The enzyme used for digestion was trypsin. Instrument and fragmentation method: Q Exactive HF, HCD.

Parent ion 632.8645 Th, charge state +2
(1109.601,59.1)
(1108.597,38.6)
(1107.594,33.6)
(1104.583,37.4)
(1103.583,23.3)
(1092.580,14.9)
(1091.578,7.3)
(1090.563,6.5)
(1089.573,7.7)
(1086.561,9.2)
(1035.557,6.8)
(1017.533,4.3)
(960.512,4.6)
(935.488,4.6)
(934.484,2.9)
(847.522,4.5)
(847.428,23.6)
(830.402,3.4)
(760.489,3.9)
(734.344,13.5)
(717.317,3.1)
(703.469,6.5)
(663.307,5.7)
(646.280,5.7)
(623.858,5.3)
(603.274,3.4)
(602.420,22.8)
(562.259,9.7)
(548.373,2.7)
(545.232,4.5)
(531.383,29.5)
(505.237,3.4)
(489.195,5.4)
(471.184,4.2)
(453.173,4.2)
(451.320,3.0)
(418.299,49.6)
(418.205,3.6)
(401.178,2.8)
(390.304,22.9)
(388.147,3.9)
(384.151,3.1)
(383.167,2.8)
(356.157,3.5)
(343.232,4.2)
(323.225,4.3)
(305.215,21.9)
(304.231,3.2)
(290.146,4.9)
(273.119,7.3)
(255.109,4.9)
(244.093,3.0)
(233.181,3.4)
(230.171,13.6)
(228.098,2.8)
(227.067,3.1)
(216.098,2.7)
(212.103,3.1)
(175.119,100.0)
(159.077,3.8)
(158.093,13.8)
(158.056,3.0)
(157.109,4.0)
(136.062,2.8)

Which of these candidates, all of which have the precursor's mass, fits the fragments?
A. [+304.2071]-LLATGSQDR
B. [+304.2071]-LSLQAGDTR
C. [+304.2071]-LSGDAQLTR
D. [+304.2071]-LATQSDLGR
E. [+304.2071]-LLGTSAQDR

The answer is A. The b and y ions that match come to 14 for A, 3 for B, 3 for C, 3 for D and 8 for E.

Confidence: confident
Fragment assignments:
* 157.11 = y1-H2O
* 158.09 = y1-NH3
* 159.08 = internal-TG
* 175.12 = y1
* 216.10 = internal-SQ
* 244.09 = internal-QD
* 273.12 = y2-NH3
* 290.15 = y2
* 305.22 = intact tag
* 388.15 = internal-GSQD
* 390.30 = a1
* 401.18 = y3-NH3
* 418.21 = y3
* 418.30 = b1
* 505.24 = y4
* 531.38 = b2
* 545.23 = y5-NH3
* 562.26 = y5
* 602.42 = b3
* 623.86 = p-H2O^2+
* 646.28 = y6-NH3
* 663.31 = y6
* 703.47 = b4
* 717.32 = y7-NH3
* 734.34 = y7
* 760.49 = b5
* 830.40 = y8-NH3
* 847.43 = y8
* 847.52 = b6